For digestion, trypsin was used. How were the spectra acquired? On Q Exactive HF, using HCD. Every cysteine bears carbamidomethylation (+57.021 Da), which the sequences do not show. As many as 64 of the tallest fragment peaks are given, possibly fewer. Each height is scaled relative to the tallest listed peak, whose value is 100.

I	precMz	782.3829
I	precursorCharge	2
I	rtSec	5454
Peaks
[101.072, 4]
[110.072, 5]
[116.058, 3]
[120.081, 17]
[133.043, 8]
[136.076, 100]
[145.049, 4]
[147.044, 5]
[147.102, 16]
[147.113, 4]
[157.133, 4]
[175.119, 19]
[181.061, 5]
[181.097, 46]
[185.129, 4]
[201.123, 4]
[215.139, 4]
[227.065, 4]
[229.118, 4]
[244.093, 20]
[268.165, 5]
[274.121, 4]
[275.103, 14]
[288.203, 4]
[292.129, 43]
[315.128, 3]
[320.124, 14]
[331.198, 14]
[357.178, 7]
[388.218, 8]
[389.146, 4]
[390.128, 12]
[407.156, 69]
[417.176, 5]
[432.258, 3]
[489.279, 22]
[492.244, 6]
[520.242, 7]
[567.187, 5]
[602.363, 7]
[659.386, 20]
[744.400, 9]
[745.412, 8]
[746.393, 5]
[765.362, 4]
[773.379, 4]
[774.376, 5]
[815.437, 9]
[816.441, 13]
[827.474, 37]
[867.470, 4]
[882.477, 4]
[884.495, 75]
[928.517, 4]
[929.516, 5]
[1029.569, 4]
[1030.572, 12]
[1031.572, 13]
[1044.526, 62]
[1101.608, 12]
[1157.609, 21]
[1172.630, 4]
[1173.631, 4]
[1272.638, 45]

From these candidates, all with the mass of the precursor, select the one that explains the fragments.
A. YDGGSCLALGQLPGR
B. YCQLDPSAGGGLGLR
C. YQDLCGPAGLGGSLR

Choice C (YQDLCGPAGLGGSLR). The counts of b and y ions that match are 1 for A, 3 for B and 14 for C.

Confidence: very strong
Explained peaks: Imm-Q 101.072, Imm-C(cam) 133.043, Imm-Y 136.076, y1 175.119, int. SL 201.123, int. DL 229.118, int. QD 244.093, b2-H2O 274.121, b2-NH3 275.103, y2 288.203, b2 292.129, int. QDL 357.178, b3-H2O 389.146, b3-NH3 390.128, b3 407.156, y4 432.258, y5 489.279, a4 492.244, b4 520.242, y6 602.363, y7 659.386, prec-H2O^2 773.379, y9 827.474, y10-NH3 867.470, y10 884.495, y11 1044.526, y12 1157.609, y13 1272.638
Further peaks fit a co-eluting peptide: FGDAAATLAGQEAIAR/2 at m/z 781.40, with b3 320.124, y7 744.400, y8 815.437, y9 928.517, y10 1029.569